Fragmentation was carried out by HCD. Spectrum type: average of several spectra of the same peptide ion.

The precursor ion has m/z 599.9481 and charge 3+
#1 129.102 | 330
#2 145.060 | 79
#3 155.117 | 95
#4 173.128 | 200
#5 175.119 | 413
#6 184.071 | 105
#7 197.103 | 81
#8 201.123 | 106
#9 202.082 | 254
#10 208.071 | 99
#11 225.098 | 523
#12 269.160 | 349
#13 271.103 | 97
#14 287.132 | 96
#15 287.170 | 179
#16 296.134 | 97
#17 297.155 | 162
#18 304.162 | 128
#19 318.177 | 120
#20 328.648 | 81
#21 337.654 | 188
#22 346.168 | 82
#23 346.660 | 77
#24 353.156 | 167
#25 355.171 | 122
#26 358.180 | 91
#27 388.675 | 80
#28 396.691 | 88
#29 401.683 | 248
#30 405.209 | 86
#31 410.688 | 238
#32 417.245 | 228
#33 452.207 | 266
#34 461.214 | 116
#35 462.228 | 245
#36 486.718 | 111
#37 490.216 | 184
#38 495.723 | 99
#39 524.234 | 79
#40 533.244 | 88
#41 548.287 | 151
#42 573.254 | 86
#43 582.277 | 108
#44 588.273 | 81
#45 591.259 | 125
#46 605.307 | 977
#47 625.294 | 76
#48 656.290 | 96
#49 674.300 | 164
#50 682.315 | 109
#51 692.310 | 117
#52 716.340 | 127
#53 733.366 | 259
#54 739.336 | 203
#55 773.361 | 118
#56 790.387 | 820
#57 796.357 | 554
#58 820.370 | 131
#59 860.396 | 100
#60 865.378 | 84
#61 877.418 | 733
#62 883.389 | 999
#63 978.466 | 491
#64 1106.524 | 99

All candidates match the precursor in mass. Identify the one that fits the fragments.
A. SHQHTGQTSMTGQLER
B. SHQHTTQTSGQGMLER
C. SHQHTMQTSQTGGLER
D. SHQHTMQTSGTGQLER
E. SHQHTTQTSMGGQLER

Choice B, SHQHTTQTSGQGMLER. b and y ions that find a matching peak: 11 for A, 20 for B, 8 for C, 8 for D and 17 for E.

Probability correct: 99%
Peaks accounted for: 145.060: internal SG, 175.119: y1, 197.103: a2, 225.098: b2, 287.132: y2-NH3, 296.134: b5++, 304.162: y2, 337.654: b6-H2O++, 346.660: b6++, 353.156: b3, 358.180: y6-H2O++, 401.683: b7-H2O++, 410.688: b7++, 417.245: y3, 452.207: b8-H2O++, 461.214: b8++, 462.228: a4, 490.216: b4, 495.723: b9-H2O++, 524.234: b10-H2O++, 548.287: y4, 573.254: b5-H2O, 591.259: b5, 605.307: y5, 674.300: b6-H2O, 692.310: b6, 716.340: y6-NH3, 733.366: y6, 773.361: y7-NH3, 790.387: y7, 820.370: b7, 860.396: y8-NH3, 877.418: y8, 978.466: y9, 1106.524: y10